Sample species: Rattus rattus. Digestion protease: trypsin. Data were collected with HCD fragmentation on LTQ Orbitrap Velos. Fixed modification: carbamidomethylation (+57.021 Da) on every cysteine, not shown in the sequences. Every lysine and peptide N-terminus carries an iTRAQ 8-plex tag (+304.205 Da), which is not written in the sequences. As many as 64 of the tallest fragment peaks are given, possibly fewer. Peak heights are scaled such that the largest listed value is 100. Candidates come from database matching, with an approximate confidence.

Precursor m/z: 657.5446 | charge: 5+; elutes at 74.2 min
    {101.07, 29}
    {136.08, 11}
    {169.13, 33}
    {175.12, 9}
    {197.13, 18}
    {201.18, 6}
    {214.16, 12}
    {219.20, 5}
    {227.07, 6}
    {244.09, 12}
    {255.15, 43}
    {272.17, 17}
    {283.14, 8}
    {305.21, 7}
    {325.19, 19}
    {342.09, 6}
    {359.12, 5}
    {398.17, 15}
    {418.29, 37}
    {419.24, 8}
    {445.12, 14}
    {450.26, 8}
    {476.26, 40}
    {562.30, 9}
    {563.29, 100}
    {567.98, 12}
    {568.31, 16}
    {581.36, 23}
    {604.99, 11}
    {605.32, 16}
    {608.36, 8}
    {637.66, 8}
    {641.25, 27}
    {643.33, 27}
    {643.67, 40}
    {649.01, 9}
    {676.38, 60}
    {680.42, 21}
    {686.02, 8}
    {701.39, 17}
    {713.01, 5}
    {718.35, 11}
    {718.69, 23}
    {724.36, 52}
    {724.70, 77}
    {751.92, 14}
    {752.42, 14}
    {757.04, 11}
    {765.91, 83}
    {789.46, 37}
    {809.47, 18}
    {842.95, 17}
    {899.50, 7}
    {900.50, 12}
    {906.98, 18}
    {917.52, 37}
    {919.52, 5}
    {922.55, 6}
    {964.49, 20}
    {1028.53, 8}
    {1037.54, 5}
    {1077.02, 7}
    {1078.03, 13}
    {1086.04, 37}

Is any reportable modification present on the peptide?
No reportable modification.

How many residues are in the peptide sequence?
It contains 26 residues.

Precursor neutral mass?
Result 3282.687 Da; calc: (m/z − 1.00728) × 5.

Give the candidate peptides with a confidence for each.
1) LYVELHRGEEPGQDQDPVQLLSGFPR 99%

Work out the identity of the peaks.
563.29: y5; 765.91: b10++; 724.70: b16+++ iso1; 676.38: y6; 724.36: b16+++; 255.15: y2-NH3; 476.26: y4; 643.67: b14+++ iso1; 1086.04: b16++; 418.29: b1; 789.46: y7; 917.52: y8; 169.13: internal PV-CO; 101.07: immonium Q; 643.33: b14+++; 641.25: internal PGQDQD; 581.36: b2; 964.49: b14++; 325.19: internal PVQ; 906.98: b13++; 197.13: internal PV; 809.47: b4; 842.95: b12++; 701.39: b9++; 272.17: y2; 605.32: b13+++ iso1; 398.17: internal PGQD; 244.09: internal QD; 136.08: immonium Y; 604.99: b13+++; 175.12: y1; 562.30: b12+++; 1028.53: b15++; 283.14: internal PGQ; 608.36: b7++; 450.26: y8-H2O++; 419.24: y3; 686.02: b15+++; 899.50: y8-H2O; 305.21: cleaved tag; 922.55: b5; 359.12: internal DQD

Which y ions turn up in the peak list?
y1, y2, y3, y4, y5, y6, y7 and y8.

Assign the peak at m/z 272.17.
For m/z 272.17, the assignment is y2: the last 2 residues (PR), charge 1+.